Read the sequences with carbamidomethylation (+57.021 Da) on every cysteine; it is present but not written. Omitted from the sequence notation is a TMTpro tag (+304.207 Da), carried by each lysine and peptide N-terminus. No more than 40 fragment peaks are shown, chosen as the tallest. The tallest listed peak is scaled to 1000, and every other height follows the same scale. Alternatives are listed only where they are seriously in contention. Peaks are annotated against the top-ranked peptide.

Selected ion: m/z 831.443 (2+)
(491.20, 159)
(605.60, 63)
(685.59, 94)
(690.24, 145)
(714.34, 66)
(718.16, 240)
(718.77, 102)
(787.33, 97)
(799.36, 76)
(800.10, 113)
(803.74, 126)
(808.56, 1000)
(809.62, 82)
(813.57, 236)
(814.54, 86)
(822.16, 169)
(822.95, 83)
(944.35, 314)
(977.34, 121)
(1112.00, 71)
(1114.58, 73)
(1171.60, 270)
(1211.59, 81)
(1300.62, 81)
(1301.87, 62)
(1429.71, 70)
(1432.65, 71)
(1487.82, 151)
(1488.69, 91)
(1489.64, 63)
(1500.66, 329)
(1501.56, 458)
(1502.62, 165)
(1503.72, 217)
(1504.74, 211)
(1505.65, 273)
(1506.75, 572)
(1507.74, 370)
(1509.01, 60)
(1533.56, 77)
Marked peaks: none made
Interpretation: unidentified
Observed mass: 1660.871 Da

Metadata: Source species: Mus musculus. Recorded for this sample: material: liver; mixed channels: liver from 8 mouse strains (129S1/SvImJ, A/J, C57BL/6J, CAST/EiJ, NOD/ShiLtJ, NZO/HlLtJ, PWK/PhJ, WSB/EiJ). Digestion: trypsin. Mass spectrometer Orbitrap Eclipse, fragmentation CID. MS2 resolution: low (0.5 m/z tolerance).